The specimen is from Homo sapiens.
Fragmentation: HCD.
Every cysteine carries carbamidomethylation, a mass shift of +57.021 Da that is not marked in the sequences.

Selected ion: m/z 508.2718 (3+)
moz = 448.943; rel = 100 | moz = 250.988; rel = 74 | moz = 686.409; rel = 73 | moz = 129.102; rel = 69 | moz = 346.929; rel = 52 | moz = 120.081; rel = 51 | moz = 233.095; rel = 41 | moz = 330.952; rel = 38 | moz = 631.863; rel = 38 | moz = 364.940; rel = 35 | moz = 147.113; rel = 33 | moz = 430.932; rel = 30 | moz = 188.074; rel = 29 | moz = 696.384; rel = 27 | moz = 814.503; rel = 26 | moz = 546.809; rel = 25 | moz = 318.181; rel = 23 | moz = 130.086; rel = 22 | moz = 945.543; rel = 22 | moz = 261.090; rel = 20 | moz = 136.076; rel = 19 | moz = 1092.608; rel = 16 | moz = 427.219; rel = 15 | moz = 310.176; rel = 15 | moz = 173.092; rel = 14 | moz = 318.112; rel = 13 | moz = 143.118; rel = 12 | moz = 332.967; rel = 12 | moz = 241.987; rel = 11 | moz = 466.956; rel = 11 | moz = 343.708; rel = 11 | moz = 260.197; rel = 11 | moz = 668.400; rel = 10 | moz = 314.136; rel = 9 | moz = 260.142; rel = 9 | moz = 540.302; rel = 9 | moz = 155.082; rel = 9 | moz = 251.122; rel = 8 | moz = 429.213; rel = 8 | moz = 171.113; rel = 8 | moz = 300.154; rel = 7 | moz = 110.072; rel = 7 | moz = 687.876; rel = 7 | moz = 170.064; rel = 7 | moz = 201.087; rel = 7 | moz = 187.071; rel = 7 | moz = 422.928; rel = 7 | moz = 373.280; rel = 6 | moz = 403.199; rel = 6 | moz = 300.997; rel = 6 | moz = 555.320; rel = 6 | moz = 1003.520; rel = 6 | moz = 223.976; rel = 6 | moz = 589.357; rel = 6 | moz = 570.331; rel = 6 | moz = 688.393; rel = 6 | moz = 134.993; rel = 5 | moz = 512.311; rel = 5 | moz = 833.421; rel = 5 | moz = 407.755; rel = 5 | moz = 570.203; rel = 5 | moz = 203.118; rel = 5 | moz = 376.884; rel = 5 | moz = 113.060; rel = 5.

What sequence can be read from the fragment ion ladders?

At charge 3+, a precursor m/z of 508.2718 gives a neutral mass of 1521.794 Da.

Take water plus a proton (19.018) as the start and read the y series from the C-terminus:
y1 147.113: +128.095 = K
y2 260.197: +113.084 = L/I
y3 373.280: +113.083 = L/I
y5 589.357: +216.077 = a gap, perhaps D + T, or E + S
y6 686.409: +97.052 = P
y7 814.503: +128.094 = K
y8 945.543: +131.040 = M
y9 1092.608: +147.065 = F
From the last y ion to the intact peptide (MH+): 430.19 = an unassigned stretch

b series read N-terminus first; origin at a proton (1.007):
b2 261.090: +260.083 = a gap, perhaps E + M
b3 318.112: +57.022 = G

The complement of y 1092.608 lies 113.09 from b 318.112: L/I

What the steps support is [gap 260.083]GLFMKP[gap 216.077]LLK; they leave the rest open. Leu and Ile weigh the same, so both are written L.

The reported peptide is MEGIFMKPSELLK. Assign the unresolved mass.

260.083 = ME (calculated 260.083)
216.077 = SE (calculated 216.075)
Total: 1521.794 Da calculated, 1521.794 Da from the precursor.

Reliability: almost certain
Ion assignments: F immonium = 120.081, y1-H2O+ = 129.102, y1-NH3+ = 130.086, y1+ = 147.113, a2+ = 233.095, y2+ = 260.197, b2+ = 261.090, internal EGI = 300.154, internal PSE = 314.136, b3+ = 318.112, internal GIF = 318.181, y6++ = 343.708, y3+ = 373.280, y7++ = 407.755, internal PSEL = 427.219, internal PSELL = 540.302, y9++ = 546.809, y5+ = 589.357, y11++ = 631.863, y6-H2O+ = 668.400, y6+ = 686.409, y12-NH3++ = 687.876, y12++ = 696.384, y7+ = 814.503, y8+ = 945.543, y9+ = 1092.608